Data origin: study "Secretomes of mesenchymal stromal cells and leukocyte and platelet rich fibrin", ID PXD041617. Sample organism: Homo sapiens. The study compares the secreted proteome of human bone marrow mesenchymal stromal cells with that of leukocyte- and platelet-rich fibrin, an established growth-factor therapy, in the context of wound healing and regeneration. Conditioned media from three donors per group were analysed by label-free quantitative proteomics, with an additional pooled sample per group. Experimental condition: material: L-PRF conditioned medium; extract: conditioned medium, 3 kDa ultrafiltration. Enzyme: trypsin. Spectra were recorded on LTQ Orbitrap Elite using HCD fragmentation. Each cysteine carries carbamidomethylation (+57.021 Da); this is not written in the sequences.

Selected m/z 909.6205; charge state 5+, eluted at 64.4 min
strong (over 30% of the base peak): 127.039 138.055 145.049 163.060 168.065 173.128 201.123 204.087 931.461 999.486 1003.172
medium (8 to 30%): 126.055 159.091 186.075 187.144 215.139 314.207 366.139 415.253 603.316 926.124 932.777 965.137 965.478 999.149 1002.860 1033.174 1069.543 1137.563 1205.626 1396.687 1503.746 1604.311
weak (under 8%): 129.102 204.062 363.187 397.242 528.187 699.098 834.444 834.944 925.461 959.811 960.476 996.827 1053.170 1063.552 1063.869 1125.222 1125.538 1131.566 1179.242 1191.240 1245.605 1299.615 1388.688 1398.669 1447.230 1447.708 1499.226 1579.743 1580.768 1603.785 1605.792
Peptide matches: unassigned
Observed mass: 4543.066 Da